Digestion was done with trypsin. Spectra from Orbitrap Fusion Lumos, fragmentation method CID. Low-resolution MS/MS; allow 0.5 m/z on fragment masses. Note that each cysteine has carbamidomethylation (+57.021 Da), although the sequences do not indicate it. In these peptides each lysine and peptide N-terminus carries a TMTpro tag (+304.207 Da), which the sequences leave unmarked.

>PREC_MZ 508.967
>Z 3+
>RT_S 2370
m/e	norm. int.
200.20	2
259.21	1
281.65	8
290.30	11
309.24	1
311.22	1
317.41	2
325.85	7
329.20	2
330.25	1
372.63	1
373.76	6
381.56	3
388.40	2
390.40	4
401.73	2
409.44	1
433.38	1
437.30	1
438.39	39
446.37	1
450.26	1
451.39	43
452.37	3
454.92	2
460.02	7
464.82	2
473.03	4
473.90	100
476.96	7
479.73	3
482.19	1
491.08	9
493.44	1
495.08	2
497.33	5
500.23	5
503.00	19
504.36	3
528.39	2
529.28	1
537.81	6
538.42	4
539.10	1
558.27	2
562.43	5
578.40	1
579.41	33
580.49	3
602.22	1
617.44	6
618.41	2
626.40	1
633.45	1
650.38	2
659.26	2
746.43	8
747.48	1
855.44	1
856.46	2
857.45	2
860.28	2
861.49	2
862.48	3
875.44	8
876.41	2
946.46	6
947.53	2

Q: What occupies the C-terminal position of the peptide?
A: K, that is, lysine.

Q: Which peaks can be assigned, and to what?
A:
  451.39 y1
  579.41 y2
  290.30 y2++
  650.38 y3
  325.85 y3++
  390.40 y4++
  454.92 y5++
  504.36 b2
  617.44 b3
  746.43 b4
  373.76 b4++
  875.44 b5
  438.39 b5++
  946.46 b6
  473.90 b6++
  562.43 y2-NH3
  452.37 y1 13C
  580.49 y2 13C
  618.41 b3 13C
  747.48 b4 13C
  876.41 b5 13C
  947.53 b6 13C

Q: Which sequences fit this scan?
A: QALEEAQK, 99%